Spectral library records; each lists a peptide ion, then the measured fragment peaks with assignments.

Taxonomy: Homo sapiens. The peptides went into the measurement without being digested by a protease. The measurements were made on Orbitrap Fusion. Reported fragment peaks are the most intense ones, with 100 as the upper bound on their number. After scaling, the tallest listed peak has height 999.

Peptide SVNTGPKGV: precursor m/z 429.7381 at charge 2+
- 84.044 | 16
- 84.081 | 61 = K-NH3 immonium
- 86.096 | 40
- 87.055 | 90 = N immonium
- 91.057 | 47
- 98.984 | 31
- 99.091 | 11
- 110.071 | 10
- 114.091 | 49
- 118.086 | 16 = y1
- 127.086 | 41 = internal GP-CO
- 129.102 | 186
- 149.045 | 12
- 155.081 | 42 = internal GP
- 159.112 | 791 = a2
- 167.055 | 48
- 171.077 | 13
- 173.478 | 15
- 173.487 | 15
- 175.107 | 17 = y2
- 187.107 | 250 = b2
- 198.087 | 13 = internal NT-H2O
- 208.952 | 12
- 216.098 | 55 = internal NT
- 226.155 | 194 = internal PK
- 256.128 | 13 = internal TGP
- 265.165 | 19
- 283.176 | 57 = internal GPK
- 301.150 | 31 = b3
- 303.202 | 32 = y3
- 305.171 | 19
- 319.326 | 10
- 319.925 | 12
- 327.682 | 47 = y7-H2O(2+)
- 328.174 | 17 = y7-NH3(2+)
- 340.198 | 16 = internal GPKG
- 342.997 | 15
- 350.182 | 19
- 359.028 | 143
- 370.172 | 13 = internal NTGP
- 380.222 | 13
- 384.188 | 16 = b4-H2O
- 388.929 | 12
- 395.889 | 10
- 400.256 | 93 = y4
- 402.199 | 19 = b4
- 412.874 | 10
- 421.229 | 22
- 423.898 | 10
- 441.210 | 12 = b5-H2O
- 448.097 | 11
- 457.276 | 192 = y5
- 498.268 | 15
- 503.289 | 11
- 555.285 | 23
- 558.324 | 193 = y6
- 637.330 | 13
- 654.356 | 50 = y7-H2O
- 655.343 | 117 = y7-NH3
- 672.367 | 999 = y7
- 684.364 | 22 = b7
- 741.390 | 18 = b8
- 746.382 | 24
- 840.456 | 230
- 858.468 | 727 = precursor
- 859.171 | 209
P(correct): 99%

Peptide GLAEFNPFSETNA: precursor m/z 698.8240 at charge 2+
- 93.522 | 19
- 93.865 | 25
- 97.528 | 21
- 98.402 | 21
- 102.112 | 24
- 110.071 | 31
- 116.070 | 67
- 120.080 | 203 = F immonium
- 132.102 | 42
- 133.086 | 85
- 136.075 | 105
- 140.204 | 36
- 143.118 | 259 = a2
- 170.045 | 87
- 171.113 | 184 = b2
- 173.478 | 112
- 173.487 | 101
- 173.864 | 32
- 177.112 | 33
- 187.072 | 72 = y2-NH3
- 197.129 | 68
- 199.180 | 52
- 201.087 | 130 = internal AE
- 204.098 | 207 = y2
- 206.658 | 37
- 216.098 | 53 = internal TN
- 217.082 | 52 = internal SE
- 217.134 | 145 = internal PF-CO
- 229.155 | 299
- 242.150 | 137 = b3
- 245.129 | 102 = internal PF
- 262.119 | 82 = internal FN
- 305.145 | 134 = y3
- 314.151 | 55 = internal PFS-H2O
- 325.967 | 47
- 326.170 | 62
- 326.987 | 42
- 332.162 | 72 = internal PFS
- 340.019 | 51
- 371.193 | 149 = b4
- 373.152 | 57
- 398.870 | 46
- 431.802 | 53
- 489.602 | 58
- 490.209 | 51
- 490.265 | 122 = a5
- 498.304 | 102
- 504.261 | 71
- 518.223 | 56
- 518.262 | 326 = b5
- 521.221 | 210 = y5
- 585.312 | 120
- 587.283 | 74
- 604.843 | 55
- 615.278 | 190 = b6-NH3
- 632.304 | 496 = b6
- 641.853 | 679
- 654.792 | 76
- 671.979 | 89
- 676.295 | 109 = internal PFSETN
- 681.302 | 96
- 681.417 | 139
- 710.454 | 85
- 712.463 | 66
- 723.438 | 61
- 748.313 | 239 = y7-NH3
- 765.341 | 999 = y7
- 781.493 | 431
- 876.425 | 247 = b8
- 879.384 | 269 = y8
- 1009.640 | 576
- 1026.452 | 106 = y9
- 1092.496 | 178 = b10
- 1104.319 | 79
- 1169.608 | 170
- 1193.545 | 349 = b11
- 1282.694 | 150
- 1289.581 | 255 = b12-H2O
- 1334.709 | 87
- 1378.614 | 376
- 1379.617 | 433
- 1396.647 | 962
P(correct): 99%